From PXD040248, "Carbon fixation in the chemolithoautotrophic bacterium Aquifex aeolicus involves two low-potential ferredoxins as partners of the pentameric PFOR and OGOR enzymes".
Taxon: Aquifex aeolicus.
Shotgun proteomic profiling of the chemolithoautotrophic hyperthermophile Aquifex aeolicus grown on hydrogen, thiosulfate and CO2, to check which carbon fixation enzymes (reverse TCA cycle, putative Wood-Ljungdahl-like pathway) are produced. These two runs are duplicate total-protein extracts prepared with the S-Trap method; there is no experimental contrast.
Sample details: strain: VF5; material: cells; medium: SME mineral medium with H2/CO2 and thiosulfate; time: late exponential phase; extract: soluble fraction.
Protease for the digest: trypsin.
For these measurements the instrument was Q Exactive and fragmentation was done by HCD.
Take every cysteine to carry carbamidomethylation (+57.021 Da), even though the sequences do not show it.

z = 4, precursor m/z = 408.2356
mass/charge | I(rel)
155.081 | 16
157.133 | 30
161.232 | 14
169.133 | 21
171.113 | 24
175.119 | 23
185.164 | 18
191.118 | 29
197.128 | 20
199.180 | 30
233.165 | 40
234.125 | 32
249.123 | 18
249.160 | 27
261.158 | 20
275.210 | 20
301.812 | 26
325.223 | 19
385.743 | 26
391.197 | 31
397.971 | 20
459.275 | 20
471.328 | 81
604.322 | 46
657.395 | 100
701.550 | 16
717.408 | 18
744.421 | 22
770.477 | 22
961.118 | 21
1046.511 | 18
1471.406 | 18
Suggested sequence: LKEAAEAFLGEPVKK
P(correct): 90%
Modified residues: none; Precursor mass error: -0.3 ppm; Share of listed intensity explained: 33%; Protein's organism: Aquifex aeolicus; Observed mass: 1628.913 Da; Order not fixed by the main ion series: L1-A7, G10-E11, P12-V13
Peak labels: 275.210: y2+ | 325.223: int. PVK | 385.743: y7++ | 459.275: y8++ | 471.328: y4+ | 657.395: y6+ | 770.477: y7+